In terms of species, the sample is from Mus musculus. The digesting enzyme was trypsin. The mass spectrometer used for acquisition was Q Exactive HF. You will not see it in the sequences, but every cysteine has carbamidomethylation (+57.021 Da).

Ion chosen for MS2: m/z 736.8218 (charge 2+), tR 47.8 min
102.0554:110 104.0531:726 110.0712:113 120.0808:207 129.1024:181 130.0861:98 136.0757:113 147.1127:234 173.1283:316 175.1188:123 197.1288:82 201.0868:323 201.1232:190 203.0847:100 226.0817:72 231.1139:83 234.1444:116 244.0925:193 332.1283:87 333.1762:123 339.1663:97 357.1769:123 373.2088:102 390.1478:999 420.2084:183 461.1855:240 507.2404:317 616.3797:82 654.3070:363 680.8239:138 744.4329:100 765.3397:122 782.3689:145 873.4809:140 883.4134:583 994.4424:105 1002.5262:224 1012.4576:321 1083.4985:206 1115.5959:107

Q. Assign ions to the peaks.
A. imm(E) (102.0554) | imm(M) (104.0531) | imm(F) (120.0808) | y1-H2O (129.1024) | y1-NH3 (130.0861) | y1 (147.1127) | int. AE (201.0868) | int. MA (203.0847) | a2 (231.1139) | int. MAE (332.1283) | y3 (333.1762) | b3 (390.1478) | y4 (420.2084) | b4 (461.1855) | y5 (507.2404) | y6 (654.3070) | y7-NH3 (765.3397) | y7 (782.3689) | y8 (883.4134) | y9-H2O (994.4424) | y9 (1012.4576) | y10 (1083.4985)

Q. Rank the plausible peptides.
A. [Gln->pyro-Glu]-QFMAETQFSSGEK (0.99)